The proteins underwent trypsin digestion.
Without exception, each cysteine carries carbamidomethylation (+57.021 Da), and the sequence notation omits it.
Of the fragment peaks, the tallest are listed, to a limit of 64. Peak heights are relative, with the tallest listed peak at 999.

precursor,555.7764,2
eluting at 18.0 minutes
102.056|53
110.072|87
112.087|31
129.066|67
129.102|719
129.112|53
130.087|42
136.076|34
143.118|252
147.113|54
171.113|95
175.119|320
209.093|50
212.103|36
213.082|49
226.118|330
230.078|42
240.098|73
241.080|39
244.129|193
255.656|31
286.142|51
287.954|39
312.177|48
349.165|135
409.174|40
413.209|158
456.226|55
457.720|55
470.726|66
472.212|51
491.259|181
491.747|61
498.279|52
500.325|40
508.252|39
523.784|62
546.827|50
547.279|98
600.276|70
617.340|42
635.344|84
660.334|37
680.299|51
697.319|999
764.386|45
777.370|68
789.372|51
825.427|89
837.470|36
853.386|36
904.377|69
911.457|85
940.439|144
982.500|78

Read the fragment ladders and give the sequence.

The uncharged mass of the precursor at m/z 555.7764 (2+) is 1109.538 Da.

y-ion ladder, read starting at the C-terminus, from H2O plus a proton (19.018):
y1 175.119: +156.101 = R
y2 312.177: +137.058 = H
y3 472.212: +160.035 = C(+57.02)
y4 600.276: +128.064 = Q
y5 697.319: +97.043 = P
y6 825.427: +128.108 = K
y7 940.439: +115.012 = D
Remaining mass between the last y ion and MH+: 170.11 = a gap, perhaps A + V, or G + L/I

The b-ion series, read from the N-terminus, with a start of 1.007 (one proton):
b2 171.113: +170.106 = a gap, perhaps A + V, or G + L/I
b3 286.142: +115.029 = D

Partial sequence: [170.106]DKPQCHR.

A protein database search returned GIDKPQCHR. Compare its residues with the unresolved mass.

Gap 170.106 -> GI (170.106)
The whole peptide comes to 1109.540 Da, against 1109.538 measured.

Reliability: 0.99
Ions assigned:
mz,ion
175.119,y1
312.177,y2
472.212,y3
600.276,y4
697.319,y5
349.165,y5^2+
825.427,y6
413.209,y6^2+
940.439,y7
470.726,y7^2+
171.113,b2
286.142,b3
680.299,y5-NH3
143.118,a2
226.118,internal PQ
244.129,internal DK
110.072,imm(H)
112.087,imm(R-NH3)
129.112,imm(R)